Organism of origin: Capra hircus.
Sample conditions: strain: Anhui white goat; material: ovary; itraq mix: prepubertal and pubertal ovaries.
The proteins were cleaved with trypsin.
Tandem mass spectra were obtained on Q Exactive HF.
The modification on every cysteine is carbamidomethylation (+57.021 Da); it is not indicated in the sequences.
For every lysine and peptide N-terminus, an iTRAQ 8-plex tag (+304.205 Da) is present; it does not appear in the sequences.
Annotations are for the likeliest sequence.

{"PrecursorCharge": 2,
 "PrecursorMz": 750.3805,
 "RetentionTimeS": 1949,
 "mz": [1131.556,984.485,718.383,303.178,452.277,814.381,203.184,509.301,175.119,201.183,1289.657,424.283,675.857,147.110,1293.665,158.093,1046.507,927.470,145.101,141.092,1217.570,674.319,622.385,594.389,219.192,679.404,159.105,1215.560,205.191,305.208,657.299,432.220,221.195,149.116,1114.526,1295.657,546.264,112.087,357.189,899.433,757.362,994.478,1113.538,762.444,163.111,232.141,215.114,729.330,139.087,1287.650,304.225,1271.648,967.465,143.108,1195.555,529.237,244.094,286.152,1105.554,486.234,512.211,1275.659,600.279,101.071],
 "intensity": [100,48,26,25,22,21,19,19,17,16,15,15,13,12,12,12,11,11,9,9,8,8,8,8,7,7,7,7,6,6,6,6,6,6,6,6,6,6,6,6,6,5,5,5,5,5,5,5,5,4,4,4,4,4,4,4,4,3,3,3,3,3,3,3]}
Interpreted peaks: {"y10-CH4SO": 984.49, "precursor-CH4SO²⁺": 718.38, "y3": 303.18, "b1": 452.28, "y8-CH4SO": 814.38, "b2": 509.30, "y1": 175.12, "a1": 424.28, "y1-NH3": 158.09, "y9-CH4SO": 927.47, "y6": 674.32, "b3": 622.39, "a3": 594.39, "b4": 679.40, "y6-NH3": 657.30, "y4": 432.22, "y5": 546.26, "imm R-NH3": 112.09, "y7-CH4SO": 757.36, "b5-CH4SO": 762.44, "y2": 232.14, "y2-NH3": 215.11, "y5-NH3": 529.24, "y3-NH3": 286.15, "imm Q": 101.07}
Top hit: FGLGM[Oxidation]QNEAGR
ID confidence: 99%
Also possible: -
Modified residues: oxidation on M5
Error: -2.7 ppm
Explained intensity: 45%
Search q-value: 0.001
Taxon: Capra hircus
Observed mass: 1498.746 Da